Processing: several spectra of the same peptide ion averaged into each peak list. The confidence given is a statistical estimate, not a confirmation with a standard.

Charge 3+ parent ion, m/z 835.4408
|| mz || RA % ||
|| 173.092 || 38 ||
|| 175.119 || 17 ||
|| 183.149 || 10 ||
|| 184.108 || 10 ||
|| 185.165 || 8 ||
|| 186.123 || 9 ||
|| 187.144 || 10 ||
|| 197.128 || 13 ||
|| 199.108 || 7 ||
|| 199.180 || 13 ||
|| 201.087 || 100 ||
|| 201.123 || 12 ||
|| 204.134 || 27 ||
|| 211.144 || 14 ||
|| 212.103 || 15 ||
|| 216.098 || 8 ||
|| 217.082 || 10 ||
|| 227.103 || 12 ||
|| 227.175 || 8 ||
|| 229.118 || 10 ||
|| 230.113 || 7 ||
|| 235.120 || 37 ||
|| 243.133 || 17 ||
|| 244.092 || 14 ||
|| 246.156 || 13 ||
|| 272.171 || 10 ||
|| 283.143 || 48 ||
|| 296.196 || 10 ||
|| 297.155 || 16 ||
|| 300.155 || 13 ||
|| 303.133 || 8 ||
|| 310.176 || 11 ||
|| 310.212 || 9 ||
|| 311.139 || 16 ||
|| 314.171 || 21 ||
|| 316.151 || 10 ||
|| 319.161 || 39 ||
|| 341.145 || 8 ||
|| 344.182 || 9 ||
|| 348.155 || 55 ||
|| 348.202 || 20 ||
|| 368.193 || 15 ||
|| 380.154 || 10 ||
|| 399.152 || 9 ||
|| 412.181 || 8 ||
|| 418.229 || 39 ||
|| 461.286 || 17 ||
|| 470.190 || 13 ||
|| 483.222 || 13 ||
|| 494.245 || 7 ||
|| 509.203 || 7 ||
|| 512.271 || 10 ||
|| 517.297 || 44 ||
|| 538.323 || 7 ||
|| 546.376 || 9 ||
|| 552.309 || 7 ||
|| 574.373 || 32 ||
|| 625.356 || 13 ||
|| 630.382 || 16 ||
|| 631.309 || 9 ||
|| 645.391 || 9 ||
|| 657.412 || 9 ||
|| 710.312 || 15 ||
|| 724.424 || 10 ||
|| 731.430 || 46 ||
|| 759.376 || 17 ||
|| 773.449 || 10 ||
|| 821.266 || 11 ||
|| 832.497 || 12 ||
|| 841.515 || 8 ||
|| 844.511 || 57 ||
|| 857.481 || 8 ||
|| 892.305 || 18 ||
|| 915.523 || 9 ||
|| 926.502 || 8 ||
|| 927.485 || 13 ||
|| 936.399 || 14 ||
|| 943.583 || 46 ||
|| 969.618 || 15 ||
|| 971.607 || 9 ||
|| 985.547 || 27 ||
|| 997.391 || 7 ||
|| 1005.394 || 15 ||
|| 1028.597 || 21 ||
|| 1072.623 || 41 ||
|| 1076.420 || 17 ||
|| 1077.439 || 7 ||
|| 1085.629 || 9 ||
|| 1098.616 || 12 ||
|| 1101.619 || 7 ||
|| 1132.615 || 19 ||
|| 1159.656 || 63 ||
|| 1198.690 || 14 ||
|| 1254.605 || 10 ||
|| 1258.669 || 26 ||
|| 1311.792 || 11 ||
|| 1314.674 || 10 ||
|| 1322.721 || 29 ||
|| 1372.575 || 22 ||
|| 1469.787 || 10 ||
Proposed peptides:
  VMNMQAK(me2+4)AEFYSEVLTIVVDGK (99%)
Mods: a deuterated dimethyl label on K7
Formula: C112H178[2H]4N26O34S2
Theoretical neutral mass: 2503.3004 Da
Protein match: Large ribosomal subunit protein bL25 (rplY, P68919)
Species: Escherichia coli
Marked peaks: {"y2-H2O": 186.12, "y2": 204.13, "int(VVD)": 314.17, "int(SEV)": 316.15, "y3": 319.16, "int(AEF)": 348.16, "y4": 418.23, "y5": 517.30, "y6": 630.38, "y7": 731.43, "y8": 844.51, "y9": 943.58, "y10": 1072.62, "y11": 1159.66, "y12": 1322.72, "y13": 1469.79}

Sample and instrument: organism=Escherichia coli. These are HCD spectra.